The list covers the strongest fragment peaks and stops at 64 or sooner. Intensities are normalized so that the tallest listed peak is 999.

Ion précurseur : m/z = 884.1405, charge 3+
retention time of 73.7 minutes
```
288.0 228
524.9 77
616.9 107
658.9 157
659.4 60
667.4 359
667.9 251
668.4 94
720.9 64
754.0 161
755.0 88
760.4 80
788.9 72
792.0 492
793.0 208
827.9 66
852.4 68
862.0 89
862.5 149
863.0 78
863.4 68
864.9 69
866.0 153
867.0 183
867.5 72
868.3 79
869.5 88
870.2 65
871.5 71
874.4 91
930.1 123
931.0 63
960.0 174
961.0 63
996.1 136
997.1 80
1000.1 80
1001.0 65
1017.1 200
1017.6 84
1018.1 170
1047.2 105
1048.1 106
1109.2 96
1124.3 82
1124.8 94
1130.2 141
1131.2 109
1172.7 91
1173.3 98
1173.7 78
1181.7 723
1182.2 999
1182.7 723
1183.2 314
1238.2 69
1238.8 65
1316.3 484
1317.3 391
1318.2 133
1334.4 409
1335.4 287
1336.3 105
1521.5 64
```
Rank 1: [+229.1629]-FASQ[+0.9840]GAPAGLGEPQLELHTLDLR
ID confidence: fairly confident, 90%
Mods: a TMT 6/10/11-plex tag on the N-terminus and deamidation on Q4; Explained intensity: 51%; Bond coverage: 11 of 22; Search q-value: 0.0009; Species: Homo sapiens; Measured neutral mass: 2649.400 Da; Order not fixed by the main ion series: F1-G5, P7-L10, G11-E12, P13-Q14, E16-L17, T19-L20
Marked peaks:
288.0,y2
616.9,y5
667.4,y11 2+
720.9,b5
754.0,y6
755.0,y6 isotope
760.4,y13 2+
792.0,b6
793.0,b6 isotope
827.9,b15 2+
930.1,y17 2+
996.1,y8
997.1,y8 isotope
1000.1,b9-NH3
1001.0,b9-NH3 isotope
1017.6,b18 2+
1109.2,y9
1124.8,b20 2+
1130.2,b10
1131.2,b10 isotope
1172.7,b21-H2O 2+
1182.2,b21 2+
1238.2,b22 2+
1316.3,b12
1317.3,b12 isotope
1334.4,y11
1335.4,y11 isotope

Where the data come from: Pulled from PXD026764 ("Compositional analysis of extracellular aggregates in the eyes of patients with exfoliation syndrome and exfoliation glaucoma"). The sample derives from Homo sapiens. Digest: trypsin. Instrument: Orbitrap Fusion, CID. Fragments were measured at unit resolution, so match them within 0.5 m/z.